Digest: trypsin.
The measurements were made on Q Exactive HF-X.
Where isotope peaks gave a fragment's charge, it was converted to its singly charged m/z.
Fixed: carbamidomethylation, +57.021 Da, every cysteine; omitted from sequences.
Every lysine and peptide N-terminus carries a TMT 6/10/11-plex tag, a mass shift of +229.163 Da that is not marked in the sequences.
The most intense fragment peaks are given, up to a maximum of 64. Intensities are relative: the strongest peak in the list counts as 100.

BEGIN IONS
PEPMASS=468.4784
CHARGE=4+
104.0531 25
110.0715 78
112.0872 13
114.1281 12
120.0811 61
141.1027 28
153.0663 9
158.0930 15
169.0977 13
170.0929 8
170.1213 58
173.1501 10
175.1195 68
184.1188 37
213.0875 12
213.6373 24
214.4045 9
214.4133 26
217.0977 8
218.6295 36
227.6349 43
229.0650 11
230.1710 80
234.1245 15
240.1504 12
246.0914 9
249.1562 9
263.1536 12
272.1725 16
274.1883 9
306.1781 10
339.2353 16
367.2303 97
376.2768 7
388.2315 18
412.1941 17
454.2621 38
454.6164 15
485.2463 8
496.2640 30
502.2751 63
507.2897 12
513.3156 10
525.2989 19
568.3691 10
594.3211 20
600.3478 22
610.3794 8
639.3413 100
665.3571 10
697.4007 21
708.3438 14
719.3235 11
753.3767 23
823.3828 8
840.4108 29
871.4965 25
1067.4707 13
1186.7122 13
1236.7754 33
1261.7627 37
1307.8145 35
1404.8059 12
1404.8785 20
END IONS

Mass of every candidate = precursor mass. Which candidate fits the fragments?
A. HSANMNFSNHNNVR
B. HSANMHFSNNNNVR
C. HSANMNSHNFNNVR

HSANMNFSNHNNVR, candidate A.

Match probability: 99%
Interpreted peaks: 104.05 is immonium M | 110.07 is immonium H | 112.09 is immonium R-NH3 | 120.08 is immonium F | 158.09 is y1-NH3 | 175.12 is y1 | 184.12 is b1++ | 218.63 is b2-H2O++ | 227.63 is b2++ | 230.17 is whole tag | 246.09 is int NM | 263.15 is b3++ | 274.19 is y2 | 339.24 is a1 | 367.23 is b1 | 388.23 is y3 | 412.19 is y7-NH3++ | 454.26 is b2 | 485.25 is y4-NH3 | 502.28 is y4 | 507.29 is b3-H2O | 525.30 is b3 | 639.34 is b4 | 753.38 is y6 | 823.38 is y7-NH3 | 840.41 is y7